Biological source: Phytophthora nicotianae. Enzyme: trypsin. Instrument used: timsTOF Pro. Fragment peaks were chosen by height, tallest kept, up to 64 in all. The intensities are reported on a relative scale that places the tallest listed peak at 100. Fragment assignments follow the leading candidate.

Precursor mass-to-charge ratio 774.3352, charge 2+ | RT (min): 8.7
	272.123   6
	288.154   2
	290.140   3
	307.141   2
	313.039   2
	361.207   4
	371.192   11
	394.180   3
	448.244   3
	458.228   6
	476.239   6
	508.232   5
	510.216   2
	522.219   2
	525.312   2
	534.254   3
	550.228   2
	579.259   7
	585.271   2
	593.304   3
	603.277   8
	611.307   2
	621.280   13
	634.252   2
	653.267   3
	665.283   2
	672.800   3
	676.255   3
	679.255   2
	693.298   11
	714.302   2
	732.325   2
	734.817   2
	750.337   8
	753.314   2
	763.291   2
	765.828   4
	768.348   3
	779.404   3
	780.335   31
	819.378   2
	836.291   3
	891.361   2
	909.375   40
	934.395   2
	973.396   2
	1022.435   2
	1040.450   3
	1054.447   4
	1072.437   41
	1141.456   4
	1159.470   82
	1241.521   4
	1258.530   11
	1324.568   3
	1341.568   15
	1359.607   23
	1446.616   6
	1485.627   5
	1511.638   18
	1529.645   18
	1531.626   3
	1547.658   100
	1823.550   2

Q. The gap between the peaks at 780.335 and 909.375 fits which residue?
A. The two peaks differ by 129.040; this matches glutamate (E), residue mass 129.043.

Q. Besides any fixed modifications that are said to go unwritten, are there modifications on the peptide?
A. Yes, record carbamidomethylation on C13.

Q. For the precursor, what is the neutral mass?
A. The expression (m/z − 1.00728) × 2 evaluates to 1546.656 Da.

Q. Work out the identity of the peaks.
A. precursor at 1547.658 | y10 at 1159.470 | y9 at 1072.437 | y8 at 909.375 | y7 at 780.335 | y12 at 1359.607 | y12-H2O at 1341.568 | b6-H2O at 621.280 | y6 at 693.298 | b4-H2O at 371.192 | y11 at 1258.530 | b7-H2O at 750.337 | y5 at 579.259 | b5 at 476.239 | b5-H2O at 458.228 | b3-H2O at 272.123 | y13 at 1446.616 | precursor-NH3²⁺ at 765.828 | b12 at 1241.521 | y10-H2O at 1141.456 | b10 at 1040.450 | y3 at 394.180 | b7 at 768.348 | b3 at 290.140 | a5 at 448.244 | y8-H2O at 891.361 | y7-NH3 at 763.291 | y2 at 307.141 | int. STV at 288.154 | b10-H2O at 1022.435

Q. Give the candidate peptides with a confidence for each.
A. TSTVSYESNANSC(cam)K
Confidence: 99%

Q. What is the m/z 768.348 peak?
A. What appears at m/z 768.348 is b7, namely the first 7 residues (TSTVSYE), charge 1+.

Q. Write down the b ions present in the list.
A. b3, b5, b7, b10 and b12.

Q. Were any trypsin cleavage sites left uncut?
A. None present.